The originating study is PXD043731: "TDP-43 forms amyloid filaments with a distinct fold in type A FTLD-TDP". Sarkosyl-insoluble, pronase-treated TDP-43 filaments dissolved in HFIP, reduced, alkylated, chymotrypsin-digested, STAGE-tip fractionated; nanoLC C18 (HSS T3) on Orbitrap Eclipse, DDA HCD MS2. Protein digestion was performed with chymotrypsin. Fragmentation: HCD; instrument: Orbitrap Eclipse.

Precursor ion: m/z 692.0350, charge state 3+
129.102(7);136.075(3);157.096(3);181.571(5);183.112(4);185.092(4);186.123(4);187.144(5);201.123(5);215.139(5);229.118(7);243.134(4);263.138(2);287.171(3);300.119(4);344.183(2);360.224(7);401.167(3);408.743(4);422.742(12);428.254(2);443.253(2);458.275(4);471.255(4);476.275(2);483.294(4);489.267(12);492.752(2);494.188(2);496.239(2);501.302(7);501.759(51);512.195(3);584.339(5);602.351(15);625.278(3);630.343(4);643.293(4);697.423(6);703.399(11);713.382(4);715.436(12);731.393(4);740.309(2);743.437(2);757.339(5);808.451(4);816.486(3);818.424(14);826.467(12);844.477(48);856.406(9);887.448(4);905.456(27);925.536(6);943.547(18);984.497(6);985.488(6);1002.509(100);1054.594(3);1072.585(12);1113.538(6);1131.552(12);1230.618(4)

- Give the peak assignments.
  1002.509 y9 | 501.759 y9++ | 844.477 b8 | 905.456 y8 | 943.547 b9 | 602.351 b6 | 818.424 y7 | 489.267 y4 | 1072.585 b10 | 826.467 b8-H2O | 715.436 b7 | 422.742 b8++ | 1131.552 y10 | 703.399 y6 | 501.302 b5 | 360.224 y3 | 129.102 y1-H2O | 229.118 EV internal | 1113.538 y10-H2O | 984.497 y9-H2O | 925.536 b9-H2O | 697.423 b7-H2O | 985.488 y9-NH3 | 187.144 TI-CO internal | 215.139 TI internal | 201.123 EV-CO internal | 584.339 b6-H2O | 643.293 PSDTIE internal | 471.255 y4-H2O | 887.448 y8-H2O | 243.134 LE internal | 186.123 GK internal | 483.294 b5-H2O | 185.092 PS internal | 1230.618 y11 | 300.119 PSD internal | 401.167 PSDT internal | 157.096 PS-CO internal | 816.486 a8 | 287.171 b3 | 344.183 TLE internal | 492.752 y9-H2O++ | 443.253 TLEV internal

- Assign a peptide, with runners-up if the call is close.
  TGKTITLEVEPSDTIENVK (confidence 0.99)

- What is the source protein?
  Ubiquitin-ribosomal protein eL40 fusion protein (UBA52, P62987), residues 9 to 27 (other genes whose proteins hold it: 3).

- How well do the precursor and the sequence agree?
  Taking 692.0353 as the calculated m/z, the error equals -0.5 ppm.

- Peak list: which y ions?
  y3, y4, y6, y7, y8, y9, y10 and y11.